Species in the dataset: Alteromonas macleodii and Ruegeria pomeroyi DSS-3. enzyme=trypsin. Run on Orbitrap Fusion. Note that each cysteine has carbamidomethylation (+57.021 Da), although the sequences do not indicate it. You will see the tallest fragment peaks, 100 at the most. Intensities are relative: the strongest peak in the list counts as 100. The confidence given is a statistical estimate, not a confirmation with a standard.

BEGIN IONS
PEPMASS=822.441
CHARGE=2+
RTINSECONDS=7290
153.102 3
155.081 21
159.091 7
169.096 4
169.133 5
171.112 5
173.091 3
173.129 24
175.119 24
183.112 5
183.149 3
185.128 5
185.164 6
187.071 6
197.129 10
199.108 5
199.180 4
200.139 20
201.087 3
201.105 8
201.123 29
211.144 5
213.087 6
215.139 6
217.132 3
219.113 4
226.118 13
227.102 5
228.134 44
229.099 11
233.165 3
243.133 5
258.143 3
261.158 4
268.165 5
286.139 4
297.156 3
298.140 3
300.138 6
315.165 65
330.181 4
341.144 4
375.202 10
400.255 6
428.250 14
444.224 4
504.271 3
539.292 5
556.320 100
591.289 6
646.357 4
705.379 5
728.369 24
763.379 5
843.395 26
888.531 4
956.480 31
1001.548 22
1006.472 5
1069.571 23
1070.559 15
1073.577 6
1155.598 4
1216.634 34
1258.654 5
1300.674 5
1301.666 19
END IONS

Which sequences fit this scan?
1. SINIFLLDGDPNGIR (prob. 99%)

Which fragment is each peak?
  171.112 internal-GI
  173.129 a2
  175.119 y1
  183.112 b2-H2O
  200.139 internal-IN-CO
  201.123 b2
  213.087 internal-DP
  228.134 internal-IN
  233.165 internal-IF-CO
  261.158 internal-IF
  286.139 internal-LDG
  297.156 b3-H2O
  298.140 b3-NH3
  315.165 b3
  375.202 internal-NIF
  400.255 a4
  428.250 b4
  539.292 y5-NH3
  556.320 y5
  728.369 y7
  843.395 y8
  956.480 y9
  1069.571 y10
  1070.559 b10-H2O
  1216.634 y11